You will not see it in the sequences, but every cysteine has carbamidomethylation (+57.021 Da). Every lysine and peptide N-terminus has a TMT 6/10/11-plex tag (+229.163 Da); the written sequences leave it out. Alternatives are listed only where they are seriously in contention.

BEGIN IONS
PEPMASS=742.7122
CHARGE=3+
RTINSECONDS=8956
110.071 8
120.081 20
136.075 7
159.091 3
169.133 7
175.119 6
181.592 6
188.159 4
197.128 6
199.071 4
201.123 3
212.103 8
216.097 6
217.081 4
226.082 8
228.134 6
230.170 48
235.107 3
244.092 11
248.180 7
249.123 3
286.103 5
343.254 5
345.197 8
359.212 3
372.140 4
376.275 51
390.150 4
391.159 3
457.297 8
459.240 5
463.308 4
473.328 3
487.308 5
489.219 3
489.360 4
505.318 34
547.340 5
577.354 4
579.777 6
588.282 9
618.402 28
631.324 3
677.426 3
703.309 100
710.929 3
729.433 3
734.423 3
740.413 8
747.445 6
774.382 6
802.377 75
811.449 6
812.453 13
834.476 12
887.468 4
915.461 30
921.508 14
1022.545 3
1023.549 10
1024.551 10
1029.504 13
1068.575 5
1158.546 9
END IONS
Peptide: DNEN[+0.9840]VINEFSSELEK - 0.99
Mods: deamidation on N4
Neutral mass: 2225.115 Da
Order taken from the database: none
Annotated peaks: 120.081 (imm. F), 199.071 (int. SE-H2O), 216.097 (int. NE-CO), 217.081 (int. SE), 226.082 (int. NE-H2O), 228.134 (int. IN), 230.170 (whole tag), 235.107 (int. FS), 244.092 (int. NE), 345.197 (b1+), 376.275 (y1+), 391.159 (int. NEF), 459.240 (b2+), 487.308 (y2-H2O+), 505.318 (y2+), 588.282 (b3+), 618.402 (y3+), 703.309 (b4+), 729.433 (y4-H2O+), 747.445 (y4+), 774.382 (a5+), 802.377 (b5+), 834.476 (y5+), 887.468 (a6+), 915.461 (b6+), 921.508 (y6+), 1029.504 (b7+), 1068.575 (y7+), 1158.546 (b8+)

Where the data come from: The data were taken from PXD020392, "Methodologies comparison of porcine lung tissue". Organism(s): Sus scrofa domesticus. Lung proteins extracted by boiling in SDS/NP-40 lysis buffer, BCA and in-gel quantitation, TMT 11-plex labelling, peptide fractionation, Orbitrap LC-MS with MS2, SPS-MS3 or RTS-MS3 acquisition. Conditions of this sample: material: lung tissue; tmt mix: control and hydrogen sulfide inhalation lung samples; fraction: fraction 4. The protein sample was treated with trypsin for digestion. Fragmentation by HCD; spectra measured on Orbitrap Fusion Lumos.